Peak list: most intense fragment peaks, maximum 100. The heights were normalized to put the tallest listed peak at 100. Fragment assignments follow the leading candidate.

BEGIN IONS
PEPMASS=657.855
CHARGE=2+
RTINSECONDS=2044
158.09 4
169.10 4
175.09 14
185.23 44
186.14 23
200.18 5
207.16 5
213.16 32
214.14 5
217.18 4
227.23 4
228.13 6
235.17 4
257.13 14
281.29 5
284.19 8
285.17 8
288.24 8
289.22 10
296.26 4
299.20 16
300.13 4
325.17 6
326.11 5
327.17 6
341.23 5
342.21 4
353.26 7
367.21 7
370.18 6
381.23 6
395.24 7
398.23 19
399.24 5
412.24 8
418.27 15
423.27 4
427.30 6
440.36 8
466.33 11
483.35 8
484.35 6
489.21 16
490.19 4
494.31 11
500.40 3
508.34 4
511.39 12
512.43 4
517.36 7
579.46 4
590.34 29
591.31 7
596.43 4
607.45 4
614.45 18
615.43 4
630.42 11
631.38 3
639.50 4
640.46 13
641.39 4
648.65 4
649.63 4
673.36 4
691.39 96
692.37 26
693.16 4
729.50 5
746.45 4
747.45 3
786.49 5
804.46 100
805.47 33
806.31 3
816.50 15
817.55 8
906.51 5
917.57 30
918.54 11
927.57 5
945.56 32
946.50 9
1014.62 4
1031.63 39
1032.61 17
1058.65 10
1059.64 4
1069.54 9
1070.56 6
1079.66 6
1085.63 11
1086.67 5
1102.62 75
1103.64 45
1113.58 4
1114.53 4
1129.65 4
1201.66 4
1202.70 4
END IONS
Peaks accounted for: 175.09 (y1 +R), 289.22 (y2 +N), 418.27 (y3 +E), 517.36 (y4 +V), 630.42 (y5 +L), 729.50 (y6 +V), 816.50 (y7 +S), 945.56 (y8 +E), 1058.65 (y9 +I), 1129.65 (y10 +A), 186.14 (b2 +AN), 257.13 (b3 +A), 370.18 (b4 +I), 927.57 (y8-H2O), 169.10 (b2-NH3), 353.26 (b4-NH3), 631.38 (y5 iso1), 817.55 (y7 iso1), 946.50 (y8 iso1), 1059.64 (y9 iso1)
Interpretation: ANAIESVLVENR 90%
Bond coverage: 10 of 11; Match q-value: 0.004; Observed mass: 1313.695 Da; Residues whose order the peaks leave open: A1-N2

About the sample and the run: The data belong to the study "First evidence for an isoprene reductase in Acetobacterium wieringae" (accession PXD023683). The sample: organism: enrichment culture (Acetobacterium wieringae and Comamonas sp.); material: cells; medium: H2/bicarbonate minimal medium; treatment: no isoprene; time: 10 days. The proteins had been digested by trypsin. Mass spectrometer Orbitrap Fusion Lumos, fragmentation HCD. Fragment tolerance: 0.5 m/z.